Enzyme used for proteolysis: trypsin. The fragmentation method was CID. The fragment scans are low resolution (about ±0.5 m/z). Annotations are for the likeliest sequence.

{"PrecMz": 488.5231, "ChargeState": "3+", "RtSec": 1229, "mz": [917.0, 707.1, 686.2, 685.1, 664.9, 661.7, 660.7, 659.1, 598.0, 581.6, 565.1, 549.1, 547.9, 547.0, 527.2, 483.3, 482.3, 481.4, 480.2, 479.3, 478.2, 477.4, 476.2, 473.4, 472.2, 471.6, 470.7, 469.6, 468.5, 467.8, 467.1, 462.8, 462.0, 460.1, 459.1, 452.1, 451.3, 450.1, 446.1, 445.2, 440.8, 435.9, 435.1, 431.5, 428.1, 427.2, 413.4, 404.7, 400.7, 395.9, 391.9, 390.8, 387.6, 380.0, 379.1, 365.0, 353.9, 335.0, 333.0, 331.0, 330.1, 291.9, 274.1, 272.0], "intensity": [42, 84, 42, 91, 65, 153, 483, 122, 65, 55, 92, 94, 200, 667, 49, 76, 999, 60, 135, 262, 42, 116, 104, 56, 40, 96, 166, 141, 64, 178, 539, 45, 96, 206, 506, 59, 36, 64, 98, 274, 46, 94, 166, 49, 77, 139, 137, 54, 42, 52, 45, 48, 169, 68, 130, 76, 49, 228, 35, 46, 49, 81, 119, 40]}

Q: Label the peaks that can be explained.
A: 335.0 -> y2 | 450.1 -> y3 | 547.0 -> y4 | 274.1 -> y4(2+) | 707.1 -> y5 | 659.1 -> y10(2+) | 379.1 -> b6(2+) | 459.1 -> b7(2+) | 565.1 -> b9(2+) | 547.9 -> y4 M+1

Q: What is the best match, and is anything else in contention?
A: M[Oxidation]PDHM[Oxidation]LC[Carbamidomethyl]PDC[Carbamidomethyl]R
Confidence: secure, 98%
Runners-up: none close

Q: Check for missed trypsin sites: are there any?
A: Zero missed sites.

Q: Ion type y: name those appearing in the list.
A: y2, y3, y4, y5 and y10.